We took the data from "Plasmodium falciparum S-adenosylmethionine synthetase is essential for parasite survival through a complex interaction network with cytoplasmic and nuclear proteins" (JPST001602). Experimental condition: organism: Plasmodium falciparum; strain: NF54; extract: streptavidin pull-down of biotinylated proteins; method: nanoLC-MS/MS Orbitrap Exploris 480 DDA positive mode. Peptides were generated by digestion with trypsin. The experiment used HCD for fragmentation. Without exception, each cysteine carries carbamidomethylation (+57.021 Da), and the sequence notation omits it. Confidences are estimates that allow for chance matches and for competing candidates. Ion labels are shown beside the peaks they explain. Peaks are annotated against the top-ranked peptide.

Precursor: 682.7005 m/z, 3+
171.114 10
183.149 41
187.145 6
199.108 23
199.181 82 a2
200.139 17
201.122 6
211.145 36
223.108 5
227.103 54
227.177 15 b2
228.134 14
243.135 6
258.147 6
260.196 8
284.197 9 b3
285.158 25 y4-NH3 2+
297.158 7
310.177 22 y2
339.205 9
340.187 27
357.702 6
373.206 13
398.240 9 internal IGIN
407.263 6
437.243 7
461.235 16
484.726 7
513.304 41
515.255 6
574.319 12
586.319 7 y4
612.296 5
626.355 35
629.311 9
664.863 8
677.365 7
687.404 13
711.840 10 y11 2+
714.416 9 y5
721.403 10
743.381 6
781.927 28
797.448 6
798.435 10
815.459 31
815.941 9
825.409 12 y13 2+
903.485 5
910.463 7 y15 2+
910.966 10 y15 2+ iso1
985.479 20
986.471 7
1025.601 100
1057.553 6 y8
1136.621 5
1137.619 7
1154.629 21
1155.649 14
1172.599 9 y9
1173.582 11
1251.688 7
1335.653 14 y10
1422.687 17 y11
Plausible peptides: {"LIGINLSYDDLDKYIYK": 0.99}
Mods: none; Mass error: +3.7 ppm; Matched intensity: 26%; Backbone bonds with an ion: 10 of 16; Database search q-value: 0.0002; Measured neutral mass: 2045.080 Da